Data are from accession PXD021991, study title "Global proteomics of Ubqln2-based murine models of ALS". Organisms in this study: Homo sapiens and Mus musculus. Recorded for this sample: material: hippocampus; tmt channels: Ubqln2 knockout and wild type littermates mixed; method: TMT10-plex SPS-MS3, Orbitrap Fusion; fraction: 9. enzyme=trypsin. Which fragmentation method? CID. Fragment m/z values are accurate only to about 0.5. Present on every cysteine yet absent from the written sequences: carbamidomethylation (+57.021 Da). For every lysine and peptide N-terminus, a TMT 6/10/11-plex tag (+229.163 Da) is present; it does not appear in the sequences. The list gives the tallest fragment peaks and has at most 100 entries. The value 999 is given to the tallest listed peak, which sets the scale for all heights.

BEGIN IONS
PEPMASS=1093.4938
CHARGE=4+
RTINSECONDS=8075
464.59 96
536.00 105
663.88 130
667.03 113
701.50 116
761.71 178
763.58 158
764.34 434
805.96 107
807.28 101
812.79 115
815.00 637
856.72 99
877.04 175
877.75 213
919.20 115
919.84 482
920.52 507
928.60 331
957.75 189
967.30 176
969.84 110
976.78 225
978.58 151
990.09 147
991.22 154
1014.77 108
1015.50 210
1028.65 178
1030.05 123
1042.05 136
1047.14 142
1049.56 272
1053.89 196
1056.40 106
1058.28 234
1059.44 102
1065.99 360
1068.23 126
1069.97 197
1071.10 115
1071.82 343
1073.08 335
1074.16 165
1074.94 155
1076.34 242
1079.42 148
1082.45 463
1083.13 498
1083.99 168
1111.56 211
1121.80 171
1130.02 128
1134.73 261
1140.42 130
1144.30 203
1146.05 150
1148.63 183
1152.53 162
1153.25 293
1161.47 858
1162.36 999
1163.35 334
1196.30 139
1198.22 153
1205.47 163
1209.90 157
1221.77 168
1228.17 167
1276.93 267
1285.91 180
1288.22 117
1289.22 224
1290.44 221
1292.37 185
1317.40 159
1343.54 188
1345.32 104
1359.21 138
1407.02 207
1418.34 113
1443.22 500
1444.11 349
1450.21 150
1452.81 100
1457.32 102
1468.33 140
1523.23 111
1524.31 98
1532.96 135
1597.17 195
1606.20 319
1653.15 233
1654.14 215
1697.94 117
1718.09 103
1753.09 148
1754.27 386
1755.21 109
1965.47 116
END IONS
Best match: YNQESYGSSGGYSQQANLGPTSDEFGQQPSGPTSFNNQI
Match probability: 0.60
Precursor neutral mass: 4369.946 Da
Assignments: [(920.52, "y8"), (1161.47, "y11"), (764.34, "b4"), (1606.20, "b28²⁺"), (1697.94, "b30²⁺")]